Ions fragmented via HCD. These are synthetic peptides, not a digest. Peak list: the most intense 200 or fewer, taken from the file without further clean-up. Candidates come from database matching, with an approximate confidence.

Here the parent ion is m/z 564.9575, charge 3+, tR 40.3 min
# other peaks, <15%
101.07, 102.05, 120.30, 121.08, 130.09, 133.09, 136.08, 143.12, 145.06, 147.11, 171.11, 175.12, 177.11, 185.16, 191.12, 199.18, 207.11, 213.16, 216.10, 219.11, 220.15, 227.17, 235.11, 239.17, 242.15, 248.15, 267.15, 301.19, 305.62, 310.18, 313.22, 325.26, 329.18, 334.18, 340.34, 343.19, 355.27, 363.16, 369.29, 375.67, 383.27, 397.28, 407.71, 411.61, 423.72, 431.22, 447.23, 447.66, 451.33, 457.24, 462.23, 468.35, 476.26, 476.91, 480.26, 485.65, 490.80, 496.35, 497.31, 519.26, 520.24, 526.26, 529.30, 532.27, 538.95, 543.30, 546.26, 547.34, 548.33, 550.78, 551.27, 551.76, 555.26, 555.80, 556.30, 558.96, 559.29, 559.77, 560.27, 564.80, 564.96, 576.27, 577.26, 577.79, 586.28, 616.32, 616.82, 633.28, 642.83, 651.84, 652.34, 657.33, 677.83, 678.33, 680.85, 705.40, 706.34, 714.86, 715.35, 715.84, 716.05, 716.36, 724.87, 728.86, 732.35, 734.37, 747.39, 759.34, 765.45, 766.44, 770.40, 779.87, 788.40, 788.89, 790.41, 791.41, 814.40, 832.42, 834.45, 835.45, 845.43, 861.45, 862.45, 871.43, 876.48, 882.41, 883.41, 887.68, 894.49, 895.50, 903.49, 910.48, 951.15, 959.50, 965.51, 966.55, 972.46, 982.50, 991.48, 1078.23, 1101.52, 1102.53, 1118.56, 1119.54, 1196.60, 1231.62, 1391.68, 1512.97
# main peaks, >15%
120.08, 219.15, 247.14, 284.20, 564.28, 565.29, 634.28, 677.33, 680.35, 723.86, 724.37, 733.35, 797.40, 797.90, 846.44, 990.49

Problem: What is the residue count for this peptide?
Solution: The peptide is 15 residues long.

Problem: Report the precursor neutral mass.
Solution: Neutral mass: 1691.851 Da; formula: (m/z − 1.00728) × 3.

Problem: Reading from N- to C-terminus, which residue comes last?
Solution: Lysine [K].

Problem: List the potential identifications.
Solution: VFSGALQEALTEHYK
ID confidence: almost certain
Other candidates: -

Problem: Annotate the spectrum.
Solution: 147.11 (y1), 310.18 (y2), 447.23 (y3), 677.33 (y5), 790.41 (y6), 861.45 (y7), 431.22 (y7^2+), 990.49 (y8), 559.77 (y9^2+), 616.32 (y10^2+), 651.84 (y11^2+), 680.35 (y12^2+), 723.86 (y13^2+), 797.40 (y14^2+), 247.14 (b2), 334.18 (b3), 462.23 (b5), 832.42 (b8), 130.09 (y1-17), 1101.52 (y9-17), 550.78 (y9-18^2+), 551.27 (y9-17^2+), 642.83 (y11-18^2+), 714.86 (y13-18^2+), 715.35 (y13-17^2+), 788.40 (y14-18^2+), 788.89 (y14-17^2+), 814.40 (b8-18), 219.15 (a2), 558.96 (precursor-18^3+), 564.96 (precursor^3+), 145.06 (int SG), 207.11 (int FS-28), 216.10 (int SGA), 235.11 (int FS), 242.15 (int LQ), 329.18 (int SGAL), 363.16 (int FSGA), 101.07 (Imm-Q), 102.05 (Imm-E), 120.08 (Imm-F), 136.08 (Imm-Y), 121.08 (Imm-F 13C), 220.15 (a2 13C), 248.15 (b2 13C), 559.29 (precursor-18^3+ 13C), 560.27 (y9^2+ 13C), 616.82 (y10^2+ 13C), 652.34 (y11^2+ 13C), 678.33 (y5 13C), 680.85 (y12^2+ 13C), 724.37 (y13^2+ 13C), 724.87 (y13^2+ 13C2), 797.90 (y14^2+ 13C), 862.45 (y7 13C), 991.48 (y8 13C)

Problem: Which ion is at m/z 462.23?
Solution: The peak at m/z 462.23 comes from b5, that is, the first 5 residues (VFSGA), charge 1+.